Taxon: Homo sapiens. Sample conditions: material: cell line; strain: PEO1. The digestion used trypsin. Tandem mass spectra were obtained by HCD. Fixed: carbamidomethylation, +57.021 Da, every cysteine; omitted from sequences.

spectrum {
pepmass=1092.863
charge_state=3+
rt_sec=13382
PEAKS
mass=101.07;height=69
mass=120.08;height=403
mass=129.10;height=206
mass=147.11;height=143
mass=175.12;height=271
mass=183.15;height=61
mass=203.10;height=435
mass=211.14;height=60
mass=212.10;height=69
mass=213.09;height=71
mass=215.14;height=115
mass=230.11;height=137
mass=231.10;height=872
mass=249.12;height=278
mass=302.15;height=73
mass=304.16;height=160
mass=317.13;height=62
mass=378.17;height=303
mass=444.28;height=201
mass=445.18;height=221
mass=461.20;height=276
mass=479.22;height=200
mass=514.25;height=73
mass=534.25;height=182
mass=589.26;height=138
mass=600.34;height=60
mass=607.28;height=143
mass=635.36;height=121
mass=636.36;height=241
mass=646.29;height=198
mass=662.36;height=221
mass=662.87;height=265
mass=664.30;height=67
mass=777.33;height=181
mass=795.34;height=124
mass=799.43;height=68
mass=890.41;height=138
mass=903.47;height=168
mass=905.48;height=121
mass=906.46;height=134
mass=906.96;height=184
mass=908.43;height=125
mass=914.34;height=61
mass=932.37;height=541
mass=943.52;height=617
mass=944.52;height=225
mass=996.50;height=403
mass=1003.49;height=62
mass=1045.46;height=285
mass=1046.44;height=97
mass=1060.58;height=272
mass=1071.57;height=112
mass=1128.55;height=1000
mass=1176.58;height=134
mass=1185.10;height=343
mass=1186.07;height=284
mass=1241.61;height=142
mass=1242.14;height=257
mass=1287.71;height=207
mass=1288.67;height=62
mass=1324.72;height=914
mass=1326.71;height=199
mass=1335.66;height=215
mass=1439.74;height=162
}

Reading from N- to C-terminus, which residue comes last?
The residue is arginine (R).

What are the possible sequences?
TEFTQGMILPTMN(deam)GESVDPVGQPALKTEER (0.99)

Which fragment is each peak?
175.12 (y1+ +R); 304.16 (y2+ +E); 534.25 (y4+ +TE); 662.36 (y5+ +K); 943.52 (y8+ +PAL); 1071.57 (y9+ +Q); 1324.72 (y12+ +PVG); 662.87 (y12++); 1439.74 (y13+ +D); 906.46 (y17++); 1128.55 (y21++); 1185.10 (y22++ +L); 1241.61 (y23++ +I); 1335.66 (y25++ +GM); 231.10 (b2+ +TE); 378.17 (b3+ +F); 479.22 (b4+ +T); 607.28 (b5+ +Q); 664.30 (b6+ +G); 795.34 (b7+ +M); 908.43 (b8+ +I); 1176.58 (y22-NH3++); 213.09 (b2-H2O+); 461.20 (b4-H2O+); 589.26 (b5-H2O+); 646.29 (b6-H2O+); 777.33 (b7-H2O+); 890.41 (b8-H2O+); 1003.49 (b9-H2O+); 203.10 (a2+); 183.15 (internal LP-CO); 211.14 (internal LP); 212.10 (internal TQ-H2O); 230.11 (internal TQ); 249.12 (internal FT); 302.15 (internal GMI); 317.13 (internal QGM); 445.18 (internal PTMN(deam)); 101.07 (immonium Q); 120.08 (immonium F); 906.96 (y17++ isotope)